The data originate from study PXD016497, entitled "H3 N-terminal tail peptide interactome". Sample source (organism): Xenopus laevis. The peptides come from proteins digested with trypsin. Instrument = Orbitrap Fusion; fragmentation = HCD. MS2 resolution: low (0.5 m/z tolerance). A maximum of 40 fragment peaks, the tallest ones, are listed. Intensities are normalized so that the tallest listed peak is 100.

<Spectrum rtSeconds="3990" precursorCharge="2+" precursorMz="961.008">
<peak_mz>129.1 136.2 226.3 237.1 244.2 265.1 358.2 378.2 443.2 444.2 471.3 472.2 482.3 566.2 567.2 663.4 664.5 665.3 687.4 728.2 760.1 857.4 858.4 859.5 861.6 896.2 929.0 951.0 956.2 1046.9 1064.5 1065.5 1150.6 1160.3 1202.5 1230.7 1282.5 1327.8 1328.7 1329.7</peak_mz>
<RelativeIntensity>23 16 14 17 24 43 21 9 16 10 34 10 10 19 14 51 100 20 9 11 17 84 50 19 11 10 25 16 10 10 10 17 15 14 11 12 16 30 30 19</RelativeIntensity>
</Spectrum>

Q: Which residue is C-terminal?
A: K, lysine.

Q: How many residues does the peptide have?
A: 17 residues.

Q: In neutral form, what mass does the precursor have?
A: 1920.001 Da. Working: subtract the proton mass 1.00728 from the m/z, then multiply by 2.

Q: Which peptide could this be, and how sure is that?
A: TYITDPPYIPPPPPQPK
Conf.: high, 99%

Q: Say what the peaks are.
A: 244.2 y2, 663.4 y6, 857.4 y8, 1230.7 y11, 1327.8 y12, 664.5 y12^2+, 265.1 b2, 378.2 b3, 1064.5 b9, 129.1 y1-H2O, 237.1 a2, 566.2 y5 or a5, 136.2 immonium Y, 858.4 y8 isotope, 1328.7 y12 isotope

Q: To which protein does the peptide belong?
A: LIM domain containing preferred translocation partner in lipoma L homeolog isoform X1 (lpp.L, A0A1L8GA84), residues 377 to 393.